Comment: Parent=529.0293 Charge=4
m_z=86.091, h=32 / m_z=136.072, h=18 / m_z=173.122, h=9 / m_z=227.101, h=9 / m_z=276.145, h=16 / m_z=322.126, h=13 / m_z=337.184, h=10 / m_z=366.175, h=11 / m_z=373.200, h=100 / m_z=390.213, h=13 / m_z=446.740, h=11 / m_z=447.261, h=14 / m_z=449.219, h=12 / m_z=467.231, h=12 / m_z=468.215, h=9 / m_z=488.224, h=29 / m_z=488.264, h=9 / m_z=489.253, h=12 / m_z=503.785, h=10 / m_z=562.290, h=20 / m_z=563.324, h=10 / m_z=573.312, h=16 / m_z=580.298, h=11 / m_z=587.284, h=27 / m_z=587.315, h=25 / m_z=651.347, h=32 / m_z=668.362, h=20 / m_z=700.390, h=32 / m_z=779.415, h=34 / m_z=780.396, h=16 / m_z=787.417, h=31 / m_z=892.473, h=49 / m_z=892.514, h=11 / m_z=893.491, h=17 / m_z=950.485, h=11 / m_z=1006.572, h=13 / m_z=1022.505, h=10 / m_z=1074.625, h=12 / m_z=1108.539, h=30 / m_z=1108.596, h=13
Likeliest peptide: DIHTLAQLISAYSLVDPEK
Estimated probability: 99%
Modifications: none | Molecular formula: C95H153N23O31 | Intensity explained: 42% | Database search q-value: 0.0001 | Protein match: Signal recognition particle subunit SRP72 (SRP72, O76094) | Protein positions: 480-498 | Observed mass: 2112.088 Da
Fragment annotation:
m/z 700.390: y6
m/z 787.417: y7
m/z 950.485: y8
m/z 1108.539: y10
m/z 366.175: b3
m/z 467.231: b4
m/z 580.298: b5
m/z 651.347: b6
m/z 779.415: b7
m/z 390.213: b7^2
m/z 892.473: b8
m/z 446.740: b8^2
m/z 449.219: b4-H2O
m/z 562.290: b5-H2O
m/z 573.312: b11-H2O^2
m/z 227.101: PE internal

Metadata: Sample: Homo sapiens. Tryptic digest of 4 µg cell lysate injected directly onto a 2 m, 100 µm i.d. monolithic silica C18 capillary column; 8 h gradient at 500 nL/min; TripleTOF 5600; triplicate measurements. Recorded for this sample: strain: induced pluripotent stem cell line 606A1, passage 46; material: cell lysate. The proteins underwent trypsin digestion. Mass spectrometer used: TripleTOF 5600.